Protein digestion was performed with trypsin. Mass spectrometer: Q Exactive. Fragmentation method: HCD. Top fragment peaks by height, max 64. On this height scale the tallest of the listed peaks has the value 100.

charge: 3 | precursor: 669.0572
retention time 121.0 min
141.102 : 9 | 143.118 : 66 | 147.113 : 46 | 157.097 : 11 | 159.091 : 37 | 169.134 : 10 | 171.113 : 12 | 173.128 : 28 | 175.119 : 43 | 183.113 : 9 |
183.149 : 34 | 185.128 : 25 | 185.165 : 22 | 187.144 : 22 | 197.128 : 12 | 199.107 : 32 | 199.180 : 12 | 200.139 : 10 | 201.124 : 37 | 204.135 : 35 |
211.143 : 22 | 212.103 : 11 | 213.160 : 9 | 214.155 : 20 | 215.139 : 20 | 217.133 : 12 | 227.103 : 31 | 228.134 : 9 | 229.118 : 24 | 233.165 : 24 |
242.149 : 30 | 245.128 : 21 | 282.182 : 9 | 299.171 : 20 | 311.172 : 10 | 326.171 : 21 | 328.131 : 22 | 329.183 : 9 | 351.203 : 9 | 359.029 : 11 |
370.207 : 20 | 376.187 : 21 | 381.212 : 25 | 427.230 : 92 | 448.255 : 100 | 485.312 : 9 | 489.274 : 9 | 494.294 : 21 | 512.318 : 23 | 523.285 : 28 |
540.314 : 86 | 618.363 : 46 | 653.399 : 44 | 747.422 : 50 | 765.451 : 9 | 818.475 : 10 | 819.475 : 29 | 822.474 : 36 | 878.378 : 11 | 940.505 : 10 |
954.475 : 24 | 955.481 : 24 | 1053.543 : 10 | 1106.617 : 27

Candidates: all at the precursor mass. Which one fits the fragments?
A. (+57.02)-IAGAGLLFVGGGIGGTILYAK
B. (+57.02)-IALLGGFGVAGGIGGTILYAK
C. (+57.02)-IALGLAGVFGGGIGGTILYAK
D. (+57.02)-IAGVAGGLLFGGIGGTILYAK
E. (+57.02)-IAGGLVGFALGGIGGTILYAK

A - (+57.02)-IAGAGLLFVGGGIGGTILYAK.

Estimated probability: 90%
Peak annotations: 143.118 -> a1, 147.113 -> y1, 171.113 -> b1, 200.139 -> y2-H2O, 201.124 -> y2-NH3, 214.155 -> a2, 228.134 -> GGI internal, 242.149 -> b2, 299.171 -> b3, 329.183 -> IGGT internal, 370.207 -> b4, 381.212 -> y3, 427.230 -> b5, 494.294 -> y4, 512.318 -> a6, 540.314 -> b6, 653.399 -> b7, 765.451 -> y7, 818.475 -> y17++, 822.474 -> y8, 1106.617 -> y12